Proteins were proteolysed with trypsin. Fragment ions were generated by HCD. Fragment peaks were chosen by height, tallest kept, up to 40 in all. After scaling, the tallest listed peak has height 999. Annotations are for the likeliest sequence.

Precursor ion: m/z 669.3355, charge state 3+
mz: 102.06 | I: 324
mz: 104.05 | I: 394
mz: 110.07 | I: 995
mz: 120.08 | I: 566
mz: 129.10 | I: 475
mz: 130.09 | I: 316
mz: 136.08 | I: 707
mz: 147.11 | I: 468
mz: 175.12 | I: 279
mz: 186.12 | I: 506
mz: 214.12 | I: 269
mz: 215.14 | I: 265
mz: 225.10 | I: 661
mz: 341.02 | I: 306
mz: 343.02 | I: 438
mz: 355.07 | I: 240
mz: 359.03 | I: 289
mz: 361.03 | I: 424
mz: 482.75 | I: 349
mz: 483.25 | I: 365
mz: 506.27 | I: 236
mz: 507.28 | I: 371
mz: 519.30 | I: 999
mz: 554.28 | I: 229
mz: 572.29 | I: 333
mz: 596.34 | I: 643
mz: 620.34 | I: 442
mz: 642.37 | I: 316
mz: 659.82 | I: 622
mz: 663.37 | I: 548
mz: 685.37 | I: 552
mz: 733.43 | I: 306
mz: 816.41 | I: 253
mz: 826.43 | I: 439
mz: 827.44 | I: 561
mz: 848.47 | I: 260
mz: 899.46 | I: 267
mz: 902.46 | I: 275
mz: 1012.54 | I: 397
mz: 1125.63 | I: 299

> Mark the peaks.
147.11 [y(1) +K], 519.30 [y(4) +PFQ], 620.34 [y(5) +T], 733.43 [y(6) +I], 848.47 [y(7) +D], 225.10 [b(2) +SH], 572.29 [b(5) +LSF], 685.37 [b(6) +L], 816.41 [b(7) +M], 129.10 [y(1)-H2O], 130.09 [y(1)-NH3], 554.28 [b(5)-H2O], 104.05 [imm. M], 110.07 [imm. H], 120.08 [imm. F]

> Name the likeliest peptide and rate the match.
SHLSFLMNNNDITPFQK
Match probability: 99%
Alternative assignments: none found